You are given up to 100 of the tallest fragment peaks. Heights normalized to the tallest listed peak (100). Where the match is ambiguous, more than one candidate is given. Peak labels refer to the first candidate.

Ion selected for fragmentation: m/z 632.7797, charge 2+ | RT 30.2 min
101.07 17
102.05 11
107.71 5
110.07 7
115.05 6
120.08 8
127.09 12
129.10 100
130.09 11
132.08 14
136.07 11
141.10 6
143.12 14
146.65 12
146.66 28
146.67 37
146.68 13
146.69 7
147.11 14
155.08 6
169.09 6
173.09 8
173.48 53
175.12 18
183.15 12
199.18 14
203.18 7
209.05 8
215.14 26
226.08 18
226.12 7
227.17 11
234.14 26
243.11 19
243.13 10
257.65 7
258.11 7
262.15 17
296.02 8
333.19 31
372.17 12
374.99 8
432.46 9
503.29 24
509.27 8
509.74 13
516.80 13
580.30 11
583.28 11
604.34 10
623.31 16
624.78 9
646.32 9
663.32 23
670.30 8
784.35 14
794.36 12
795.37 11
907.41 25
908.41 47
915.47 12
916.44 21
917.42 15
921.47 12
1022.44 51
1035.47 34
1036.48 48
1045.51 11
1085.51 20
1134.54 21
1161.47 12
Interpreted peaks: 101.07 (imm(Q)), 175.12 (y1), 226.08 (b2-NH3), 243.11 (b2), 262.15 (y2), 333.19 (y3), 503.29 (y5), 663.32 (y6), 794.36 (y7), 908.41 (y8), 1022.44 (y9)
Candidates, best first: {"NQNNMC[+57.0215]GIASR": "99%"}
PTMs: carbamidomethylation on C6
Intensity explained: 23%
Cleavages seen: 8 of 10
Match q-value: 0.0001
Observed mass: 1263.545 Da
Order not fixed by the main ion series: N1-Q2, G7-I8

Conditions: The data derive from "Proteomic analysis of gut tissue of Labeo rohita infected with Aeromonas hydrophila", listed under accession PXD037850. The sample comes from Labeo rohita. The protease here was trypsin. Instrument and fragmentation method: Orbitrap Fusion, HCD.